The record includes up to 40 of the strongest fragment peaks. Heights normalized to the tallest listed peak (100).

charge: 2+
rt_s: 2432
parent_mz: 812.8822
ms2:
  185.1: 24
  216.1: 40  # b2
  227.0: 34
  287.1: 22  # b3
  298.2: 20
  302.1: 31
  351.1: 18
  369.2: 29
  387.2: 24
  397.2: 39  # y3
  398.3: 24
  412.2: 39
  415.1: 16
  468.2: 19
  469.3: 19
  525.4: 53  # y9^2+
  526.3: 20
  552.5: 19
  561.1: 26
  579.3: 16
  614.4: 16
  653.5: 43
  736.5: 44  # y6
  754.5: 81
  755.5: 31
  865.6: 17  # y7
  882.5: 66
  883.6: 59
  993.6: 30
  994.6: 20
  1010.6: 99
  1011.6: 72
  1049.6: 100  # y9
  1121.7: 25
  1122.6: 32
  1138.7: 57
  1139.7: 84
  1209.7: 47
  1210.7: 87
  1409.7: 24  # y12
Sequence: SQAC[Carbamidomethyl]EPSEPEIEIK[Label:13C(6)15N(2)], probability 0.85
Mass error: -2.6 ppm; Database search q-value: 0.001; From protein: DNA (cytosine-5)-methyltransferase 1 (DNMT1, P26358); Measured neutral mass: 1623.750 Da

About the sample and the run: The sample was prepared from Homo sapiens. SILAC-labelled HEK293 Flp-In T-REx cells, siRNA knockdown for 72 h, equal lysate amounts mixed, urea lysis, reduction/alkylation, tryptic in-solution digestion; Vanquish Neo UHPLC coupled to Orbitrap Ascend Tribrid. Recorded for this sample: strain: HEK293 Flp-In T-REx; material: whole cell lysate; medium: SILAC DMEM high glucose with 10% dialyzed FBS; time: 72 h after siRNA transfection; silac mix: TRABD siRNA versus non-targeting siRNA. Protein digestion was performed with trypsin. Spectra from Orbitrap Ascend, fragmentation method HCD. Fragment tolerance: 0.5 m/z.